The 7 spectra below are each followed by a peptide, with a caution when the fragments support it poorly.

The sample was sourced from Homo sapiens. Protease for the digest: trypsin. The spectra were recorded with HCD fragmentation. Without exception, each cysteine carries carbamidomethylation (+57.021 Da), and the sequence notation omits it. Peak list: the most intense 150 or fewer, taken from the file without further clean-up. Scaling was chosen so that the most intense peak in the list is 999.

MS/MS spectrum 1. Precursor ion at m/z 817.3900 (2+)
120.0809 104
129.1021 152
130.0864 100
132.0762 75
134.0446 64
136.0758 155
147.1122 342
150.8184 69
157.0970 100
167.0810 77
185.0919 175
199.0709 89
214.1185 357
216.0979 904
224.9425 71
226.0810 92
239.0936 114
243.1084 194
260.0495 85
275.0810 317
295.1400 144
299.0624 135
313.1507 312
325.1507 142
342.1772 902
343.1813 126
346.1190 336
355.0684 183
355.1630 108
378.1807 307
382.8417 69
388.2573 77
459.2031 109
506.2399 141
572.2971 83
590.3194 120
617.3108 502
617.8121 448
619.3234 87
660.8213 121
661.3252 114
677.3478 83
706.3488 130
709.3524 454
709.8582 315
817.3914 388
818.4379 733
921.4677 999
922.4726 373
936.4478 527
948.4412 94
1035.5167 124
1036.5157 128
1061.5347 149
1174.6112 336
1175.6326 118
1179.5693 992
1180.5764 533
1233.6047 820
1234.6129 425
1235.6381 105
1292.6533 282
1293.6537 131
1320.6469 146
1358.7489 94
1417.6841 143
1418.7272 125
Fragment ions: 147.1122 (y1+ +K); 388.2573 (y3+ +LQ); 590.3194 (y5+ +SD); 677.3478 (y6+ +S); 921.4677 (y8+ +PF); 1035.5167 (y9+ +N); 1233.6047 (y11+ +PT); 617.3108 (y11++); 1320.6469 (y12+ +S); 660.8213 (y12++); 1417.6841 (y13+ +P); 709.3524 (y13++); 216.0979 (b2+ +TN); 313.1507 (b3+ +P); 129.1021 (y1-H2O+); 130.0864 (y1-NH3+); 572.2971 (y5-H2O+); 199.0709 (b2-NH3+); 295.1400 (b3-H2O+); 157.0970 (internal-PS-CO); 167.0810 (internal-PS-H2O); 185.0919 (internal-PS); 120.0809 (Imm-F); 617.8121 (y11++ 13C); 661.3252 (y12++ 13C); 709.8582 (y13++ 13C); 922.4726 (y8+ 13C); 1036.5157 (y9+ 13C); 1234.6129 (y11+ 13C)
Best candidate: TNPSPTNPFSSDLQK via the M+1 peak [0.90]
Share of listed intensity explained: 47%
From protein: Protein numb homolog (NUMB, P49757)
Position in protein: 631-645
Species: Homo sapiens

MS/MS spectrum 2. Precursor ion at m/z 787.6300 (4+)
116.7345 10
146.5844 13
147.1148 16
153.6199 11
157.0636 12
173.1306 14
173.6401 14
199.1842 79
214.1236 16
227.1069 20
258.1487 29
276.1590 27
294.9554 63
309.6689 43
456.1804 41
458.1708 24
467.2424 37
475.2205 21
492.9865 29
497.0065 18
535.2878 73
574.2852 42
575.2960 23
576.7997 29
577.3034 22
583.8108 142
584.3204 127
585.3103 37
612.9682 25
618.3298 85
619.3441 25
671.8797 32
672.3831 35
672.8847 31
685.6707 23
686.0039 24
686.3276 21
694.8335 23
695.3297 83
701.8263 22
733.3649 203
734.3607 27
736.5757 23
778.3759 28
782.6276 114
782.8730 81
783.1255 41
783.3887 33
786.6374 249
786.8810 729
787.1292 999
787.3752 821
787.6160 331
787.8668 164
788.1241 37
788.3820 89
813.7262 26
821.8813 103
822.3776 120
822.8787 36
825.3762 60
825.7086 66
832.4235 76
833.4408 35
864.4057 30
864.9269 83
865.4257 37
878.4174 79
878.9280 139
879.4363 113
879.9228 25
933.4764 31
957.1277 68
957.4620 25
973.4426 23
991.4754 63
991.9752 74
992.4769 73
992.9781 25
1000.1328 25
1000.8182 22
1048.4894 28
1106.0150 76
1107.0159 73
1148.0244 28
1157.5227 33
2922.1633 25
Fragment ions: 147.1148 (y1+ +K); 276.1590 (y2+ +E); 618.3298 (y5+ +GRE); 309.6689 (y5++); 733.3649 (y6+ +D); 832.4235 (y7+ +V); 933.4764 (y8+ +T); 467.2424 (y8++); 694.8335 (y12++); 685.6707 (y19+++); 258.1487 (y2-H2O+); 783.3887 (p-NH3++++); 686.0039 (y19+++ 13C)
Best candidate: [+42.0106]-LLDSLEPPGEPGPSTNIPENDTVDGREEK [0.90]
Share of listed intensity explained: 9%
From protein: Protein TFG (TFG, Q92734)
Position in protein: 119-147
Species: Homo sapiens

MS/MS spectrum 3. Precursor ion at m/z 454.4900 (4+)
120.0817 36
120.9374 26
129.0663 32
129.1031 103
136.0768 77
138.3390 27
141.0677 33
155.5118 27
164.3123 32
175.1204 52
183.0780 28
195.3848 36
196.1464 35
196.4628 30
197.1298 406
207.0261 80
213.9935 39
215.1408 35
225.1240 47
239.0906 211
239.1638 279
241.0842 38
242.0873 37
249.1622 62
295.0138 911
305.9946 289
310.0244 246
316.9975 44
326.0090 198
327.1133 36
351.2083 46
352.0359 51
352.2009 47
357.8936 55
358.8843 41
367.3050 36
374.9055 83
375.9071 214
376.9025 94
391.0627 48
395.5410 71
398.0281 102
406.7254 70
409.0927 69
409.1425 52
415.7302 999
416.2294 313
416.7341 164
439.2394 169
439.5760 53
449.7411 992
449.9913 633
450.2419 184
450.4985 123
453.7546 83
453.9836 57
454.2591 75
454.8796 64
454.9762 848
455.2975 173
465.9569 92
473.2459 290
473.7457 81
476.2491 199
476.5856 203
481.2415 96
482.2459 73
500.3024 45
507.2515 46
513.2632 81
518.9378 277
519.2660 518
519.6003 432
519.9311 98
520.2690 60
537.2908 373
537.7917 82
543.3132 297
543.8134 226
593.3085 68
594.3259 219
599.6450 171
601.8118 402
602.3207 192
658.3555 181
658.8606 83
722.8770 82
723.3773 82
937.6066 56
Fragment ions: 175.1204 (y1+ +R); 351.2083 (y5++); 415.7302 (y6++ +E); 473.2459 (y7++ +D); 537.2908 (y8++ +K); 601.8118 (y9++ +E); 658.3555 (y10++ +L); 439.2394 (y10+++); 722.8770 (y11++ +E); 406.7254 (y6-H2O++); 225.1240 (b2-NH3+); 352.2009 (b3-H2O+); 481.2415 (b4-H2O+); 594.3259 (b5-H2O+); 723.3773 (b6-H2O+); 449.7411 (p-H2O++++); 449.9913 (p-NH3++++); 416.2294 (y6++ 13C); 416.7341 (y6++ 13C2); 439.5760 (y10+++ 13C); 450.2419 (p-NH3++++ 13C); 473.7457 (y7++ 13C); 537.7917 (y8++ 13C); 658.8606 (y10++ 13C)
Best candidate: QLQELEKDEREQLR via the M+1 peak [0.50] or Q[+0.9840]LQELEKDEREQLR [0.30] or QLQ[+0.9840]ELEKDEREQLR [0.10]
From protein: E3 ubiquitin-protein ligase TRIM21 (TRIM21, P19474)
Position in protein: 196-209
Species: Homo sapiens

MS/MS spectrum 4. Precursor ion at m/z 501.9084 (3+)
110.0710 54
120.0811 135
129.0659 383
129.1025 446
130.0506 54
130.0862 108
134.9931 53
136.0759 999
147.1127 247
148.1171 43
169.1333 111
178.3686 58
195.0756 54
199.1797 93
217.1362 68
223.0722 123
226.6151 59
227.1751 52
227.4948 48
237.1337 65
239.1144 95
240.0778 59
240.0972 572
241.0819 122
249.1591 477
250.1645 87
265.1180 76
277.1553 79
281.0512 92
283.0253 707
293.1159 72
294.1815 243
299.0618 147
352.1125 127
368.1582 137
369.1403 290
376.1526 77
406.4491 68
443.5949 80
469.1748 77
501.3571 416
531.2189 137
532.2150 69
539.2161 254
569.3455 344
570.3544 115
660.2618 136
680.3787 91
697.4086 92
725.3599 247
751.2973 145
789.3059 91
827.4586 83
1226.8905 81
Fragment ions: 147.1127 (y1+ +K); 294.1815 (y2+ +F); 569.3455 (y4+ +FK); 697.4086 (y5+ +Q); 129.1025 (y1-H2O+); 130.0862 (y1-NH3+); 277.1553 (y2-NH3+); 680.3787 (y5-NH3+); 239.1144 (b2-H2O+); 240.0972 (b2-NH3+); 368.1582 (b3-H2O+); 369.1403 (b3-NH3+); 531.2189 (b4-H2O+); 660.2618 (b5-H2O+); 789.3059 (b6-H2O+); 265.1180 (internal-EY-CO); 293.1159 (internal-EY); 120.0811 (Imm-F); 136.0759 (Imm-Y); 148.1171 (y1+ 13C); 570.3544 (y4+ 13C)
Best candidate: QQEYEEQFKFK [0.90]
Share of listed intensity explained: 49%
From protein: PSME3-interacting protein (PSME3IP1, Q9GZU8)
Position in protein: 66-76
Species: Homo sapiens

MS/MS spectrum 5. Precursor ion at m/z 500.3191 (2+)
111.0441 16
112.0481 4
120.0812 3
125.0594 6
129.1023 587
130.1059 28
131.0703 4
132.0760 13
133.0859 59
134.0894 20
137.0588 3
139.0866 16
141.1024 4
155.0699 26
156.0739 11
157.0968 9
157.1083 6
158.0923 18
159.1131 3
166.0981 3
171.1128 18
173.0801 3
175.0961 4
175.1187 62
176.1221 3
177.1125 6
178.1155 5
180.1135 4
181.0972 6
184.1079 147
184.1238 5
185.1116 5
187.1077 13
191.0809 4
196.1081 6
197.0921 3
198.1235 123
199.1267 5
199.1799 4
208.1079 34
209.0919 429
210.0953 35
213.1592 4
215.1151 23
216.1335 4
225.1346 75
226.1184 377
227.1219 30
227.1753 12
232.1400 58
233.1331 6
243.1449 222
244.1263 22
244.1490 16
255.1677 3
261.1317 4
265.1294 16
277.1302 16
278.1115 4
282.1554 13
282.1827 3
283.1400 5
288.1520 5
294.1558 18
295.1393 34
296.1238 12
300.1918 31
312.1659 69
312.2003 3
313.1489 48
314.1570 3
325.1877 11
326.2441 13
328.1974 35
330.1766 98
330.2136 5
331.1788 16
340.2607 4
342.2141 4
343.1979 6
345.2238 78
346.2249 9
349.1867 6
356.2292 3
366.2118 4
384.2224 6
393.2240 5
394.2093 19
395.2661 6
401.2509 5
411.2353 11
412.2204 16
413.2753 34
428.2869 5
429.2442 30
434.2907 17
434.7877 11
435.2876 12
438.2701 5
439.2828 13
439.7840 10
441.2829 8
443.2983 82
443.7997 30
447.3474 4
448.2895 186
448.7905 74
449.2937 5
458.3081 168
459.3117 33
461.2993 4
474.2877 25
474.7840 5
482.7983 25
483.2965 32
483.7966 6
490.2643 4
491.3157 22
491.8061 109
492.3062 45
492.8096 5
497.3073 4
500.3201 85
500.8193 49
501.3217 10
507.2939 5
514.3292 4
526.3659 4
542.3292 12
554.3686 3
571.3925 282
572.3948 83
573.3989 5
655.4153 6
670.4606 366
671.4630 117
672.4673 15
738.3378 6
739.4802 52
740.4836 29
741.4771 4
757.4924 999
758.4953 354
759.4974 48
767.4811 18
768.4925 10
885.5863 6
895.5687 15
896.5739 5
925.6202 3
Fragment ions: 175.1187 (y1+ +R); 232.1400 (y2+ +G); 345.2238 (y3+ +L); 458.3081 (y4+ +L); 571.3925 (y5+ +I); 670.4606 (y6+ +V); 757.4924 (y7+ +S); 885.5863 (y8+ +K); 443.2983 (y8++); 243.1449 (b2+ +NK); 330.1766 (b3+ +S); 429.2442 (b4+ +V); 542.3292 (b5+ +I); 655.4153 (b6+ +L); 157.1083 (y1-H2O+); 158.0923 (y1-NH3+); 215.1151 (y2-NH3+); 328.1974 (y3-NH3+); 441.2829 (y4-NH3+); 554.3686 (y5-NH3+); 739.4802 (y7-H2O+); 434.2907 (y8-H2O++); 225.1346 (b2-H2O+); 226.1184 (b2-NH3+); 312.1659 (b3-H2O+); 313.1489 (b3-NH3+); 411.2353 (b4-H2O+); 412.2204 (b4-NH3+); 401.2509 (a4+); 491.3157 (p-H2O++); 491.8061 (p-NH3++); 500.3201 (p++); 159.1131 (internal-SV-CO); 171.1128 (internal-LG); 187.1077 (internal-SV); 198.1235 (internal-KS-H2O); 199.1799 (internal-IL-CO); 213.1592 (internal-VI); 216.1335 (internal-KS); 227.1753 (internal-IL); 282.1827 (internal-SVI-H2O); 300.1918 (internal-SVI); 326.2441 (internal-VIL); 340.2607 (internal-ILL); 413.2753 (internal-SVIL); 428.2869 (internal-KSVI); 176.1221 (y1+ 13C); 199.1267 (internal-KS-H2O 13C); 227.1219 (b2-NH3+ 13C); 244.1490 (b2+ 13C); 331.1788 (b3+ 13C); 346.2249 (y3+ 13C); 443.7997 (y8++ 13C); 459.3117 (y4+ 13C); 492.3062 (p-NH3++ 13C); 492.8096 (p-NH3++ 13C2); 500.8193 (p++ 13C); 501.3217 (p++ 13C2); 572.3948 (y5+ 13C); 573.3989 (y5+ 13C2); 671.4630 (y6+ 13C); 672.4673 (y6+ 13C2); 740.4836 (y7-H2O+ 13C); 758.4953 (y7+ 13C); 759.4974 (y7+ 13C2)
Best candidate: NKSVILLGR [0.99]
Share of listed intensity explained: 67%
From protein: Prostate-specific antigen (KLK3, P07288)
Position in protein: 69-77
Species: Homo sapiens

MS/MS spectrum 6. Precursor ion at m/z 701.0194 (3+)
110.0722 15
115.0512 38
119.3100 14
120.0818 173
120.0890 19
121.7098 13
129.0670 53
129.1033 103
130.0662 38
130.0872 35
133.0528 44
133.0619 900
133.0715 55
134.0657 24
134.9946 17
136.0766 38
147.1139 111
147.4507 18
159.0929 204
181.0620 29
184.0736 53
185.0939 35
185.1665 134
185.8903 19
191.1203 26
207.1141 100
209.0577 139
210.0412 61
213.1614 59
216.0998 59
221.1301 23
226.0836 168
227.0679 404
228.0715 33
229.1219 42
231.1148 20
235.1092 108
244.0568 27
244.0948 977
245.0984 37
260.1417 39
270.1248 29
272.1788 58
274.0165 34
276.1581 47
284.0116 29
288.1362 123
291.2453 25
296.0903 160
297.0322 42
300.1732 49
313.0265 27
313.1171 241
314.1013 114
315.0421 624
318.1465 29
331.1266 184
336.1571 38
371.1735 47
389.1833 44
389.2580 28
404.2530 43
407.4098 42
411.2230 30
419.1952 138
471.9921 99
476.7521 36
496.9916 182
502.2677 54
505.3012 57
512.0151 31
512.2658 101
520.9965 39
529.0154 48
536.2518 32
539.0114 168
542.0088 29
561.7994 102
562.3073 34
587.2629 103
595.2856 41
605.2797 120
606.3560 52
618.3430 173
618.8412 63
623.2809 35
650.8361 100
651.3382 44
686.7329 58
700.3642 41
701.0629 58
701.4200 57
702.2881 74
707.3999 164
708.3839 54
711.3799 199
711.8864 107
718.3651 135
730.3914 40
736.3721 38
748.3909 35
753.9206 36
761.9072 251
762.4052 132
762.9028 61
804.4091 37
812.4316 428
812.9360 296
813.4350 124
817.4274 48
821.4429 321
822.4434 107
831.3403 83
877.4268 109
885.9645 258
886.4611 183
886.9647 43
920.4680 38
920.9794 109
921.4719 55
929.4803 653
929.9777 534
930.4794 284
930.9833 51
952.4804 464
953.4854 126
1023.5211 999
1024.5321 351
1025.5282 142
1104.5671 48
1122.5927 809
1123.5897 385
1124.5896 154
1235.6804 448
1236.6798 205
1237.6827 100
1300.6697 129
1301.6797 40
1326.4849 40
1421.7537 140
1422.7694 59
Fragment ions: 147.1139 (y1+ +K); 276.1581 (y2+ +E); 404.2530 (y3+ +K); 505.3012 (y4+ +T); 606.3560 (y5+ +T); 707.3999 (y6+ +T); 821.4429 (y7+ +N); 411.2230 (y7++); 952.4804 (y8+ +M); 1023.5211 (y9+ +A); 512.2658 (y9++); 1122.5927 (y10+ +V); 561.7994 (y10++); 1235.6804 (y11+ +L); 618.3430 (y11++); 1421.7537 (y12+ +W); 711.3799 (y12++); 761.9072 (y13++ +T); 812.4316 (y14++ +T); 885.9645 (y15++ +F); 929.4803 (y16++ +S); 244.0948 (b2+ +DQ); 331.1266 (b3+ +S); 129.1033 (y1-H2O+); 130.0872 (y1-NH3+); 804.4091 (y7-NH3+); 920.4680 (y16-H2O++); 226.0836 (b2-H2O+); 227.0679 (b2-NH3+); 313.1171 (b3-H2O+); 314.1013 (b3-NH3+); 216.0998 (a2+); 185.1665 (internal-LV-CO); 207.1141 (internal-SF-CO); 213.1614 (internal-LV); 235.1092 (internal-SF); 260.1417 (internal-TW-CO); 270.1248 (internal-TW-H2O); 272.1788 (internal-WL-CO); 288.1362 (internal-TW); 300.1732 (internal-WL); 318.1465 (internal-SFT-H2O); 336.1571 (internal-SFT); 371.1735 (internal-TTW-H2O); 389.1833 (internal-TTW); 502.2677 (internal-TTWL); 536.2518 (internal-FTTW); 120.0818 (Imm-F); 159.0929 (Imm-W); 228.0715 (b2-NH3+ 13C); 245.0984 (b2+ 13C); 618.8412 (y11++ 13C); 711.8864 (y12++ 13C); 762.4052 (y13++ 13C); 762.9028 (y13++ 13C2); 812.9360 (y14++ 13C); 813.4350 (y14++ 13C2); 822.4434 (y7+ 13C); 886.4611 (y15++ 13C); 886.9647 (y15++ 13C2); 929.9777 (y16++ 13C); 930.4794 (y16++ 13C2); 930.9833 (y16++ 13C3); 953.4854 (y8+ 13C); 1024.5321 (y9+ 13C); 1025.5282 (y9+ 13C2); 1123.5897 (y10+ 13C); 1124.5896 (y10+ 13C2); 1236.6798 (y11+ 13C); 1237.6827 (y11+ 13C2)
Best candidate: DQSFTTWLVAMNTTTKEK [0.99]
Share of listed intensity explained: 71%
From protein: Protein FAM78B (FAM78B, Q5VT40)
Position in protein: 166-183
Species: Homo sapiens

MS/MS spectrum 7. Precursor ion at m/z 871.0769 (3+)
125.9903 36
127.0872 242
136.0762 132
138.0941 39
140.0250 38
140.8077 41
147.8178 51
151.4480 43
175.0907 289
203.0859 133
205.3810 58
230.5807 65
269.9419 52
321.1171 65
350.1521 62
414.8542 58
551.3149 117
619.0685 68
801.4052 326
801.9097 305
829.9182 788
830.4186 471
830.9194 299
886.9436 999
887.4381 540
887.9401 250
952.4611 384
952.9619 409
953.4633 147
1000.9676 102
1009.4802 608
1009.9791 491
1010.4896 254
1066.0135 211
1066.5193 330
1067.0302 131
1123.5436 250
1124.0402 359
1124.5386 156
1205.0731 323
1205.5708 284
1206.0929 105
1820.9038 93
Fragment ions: 551.3149 (y9++); 801.4052 (y14++); 829.9182 (y15++ +G); 886.9436 (y16++ +N); 952.4611 (y17++ +M); 1009.4802 (y18++ +N); 1066.0135 (y19++ +L); 1123.5436 (y20++ +D); 1205.0731 (y21++ +Y); 203.0859 (b2+ +AM); 1000.9676 (y18-NH3++); 175.0907 (a2+); 136.0762 (Imm-Y); 801.9097 (y14++ 13C); 830.4186 (y15++ 13C); 830.9194 (y15++ 13C2); 887.4381 (y16++ 13C); 887.9401 (y16++ 13C2); 952.9619 (y17++ 13C); 953.4633 (y17++ 13C2); 1009.9791 (y18++ 13C); 1010.4896 (y18++ 13C2); 1066.5193 (y19++ 13C); 1067.0302 (y19++ 13C2); 1124.0402 (y20++ 13C); 1124.5386 (y20++ 13C2); 1205.5708 (y21++ 13C)
Best candidate: AMYDLNMNGPSNSDFTNPLTRPR [0.90]
Share of listed intensity explained: 89%
From protein: Kelch-like protein 10 (KLHL10, Q6JEL2)
Position in protein: 265-287
Species: Homo sapiens